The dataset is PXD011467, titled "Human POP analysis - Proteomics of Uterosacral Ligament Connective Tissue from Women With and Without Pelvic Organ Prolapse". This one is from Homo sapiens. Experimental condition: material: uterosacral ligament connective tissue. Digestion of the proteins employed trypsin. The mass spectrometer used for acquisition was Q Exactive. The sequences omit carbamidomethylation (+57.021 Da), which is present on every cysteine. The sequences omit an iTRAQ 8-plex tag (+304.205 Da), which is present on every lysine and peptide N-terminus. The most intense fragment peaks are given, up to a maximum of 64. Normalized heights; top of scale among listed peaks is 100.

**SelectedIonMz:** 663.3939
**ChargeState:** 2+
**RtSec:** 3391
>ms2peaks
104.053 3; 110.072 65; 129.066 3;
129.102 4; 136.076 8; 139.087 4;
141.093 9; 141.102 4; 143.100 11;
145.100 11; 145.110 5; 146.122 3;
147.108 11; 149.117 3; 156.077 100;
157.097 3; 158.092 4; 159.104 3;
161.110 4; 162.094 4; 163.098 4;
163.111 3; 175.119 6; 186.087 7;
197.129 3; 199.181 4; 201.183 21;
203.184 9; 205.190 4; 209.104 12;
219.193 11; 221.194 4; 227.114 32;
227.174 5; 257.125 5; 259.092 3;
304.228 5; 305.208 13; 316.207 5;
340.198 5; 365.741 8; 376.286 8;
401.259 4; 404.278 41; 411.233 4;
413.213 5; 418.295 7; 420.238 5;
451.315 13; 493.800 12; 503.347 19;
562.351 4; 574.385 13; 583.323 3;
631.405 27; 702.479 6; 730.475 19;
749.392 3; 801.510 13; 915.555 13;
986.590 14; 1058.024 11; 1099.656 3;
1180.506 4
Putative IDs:
- VVAGVANALAH (99%)
Modifications: only the fixed ones; Molecular formula: C52[13C]7H100N17[15N]O16; Theoretical neutral mass: 1324.7770 Da; Measured neutral mass: 1324.773 Da; Specificity: one end was not made by the enzyme; Residues the ladder does not order: none
Ions assigned: y1 (156.077) | imm. H (110.072) | b1 (404.278) | y2 (227.114) | b4 (631.405) | b2 (503.347) | b5 (730.475) | b8 (986.590) | b7 (915.555) | b3 (574.385) | b6 (801.510) | y2-H2O (209.104) | a1 (376.286) | internal AN (186.087) | a5 (702.479) | internal ANA (257.125) | y3 (340.198) | internal AN-CO (158.092) | internal GV-CO (129.102) | y4 (411.233) | internal AG (129.066) | internal GV (157.097)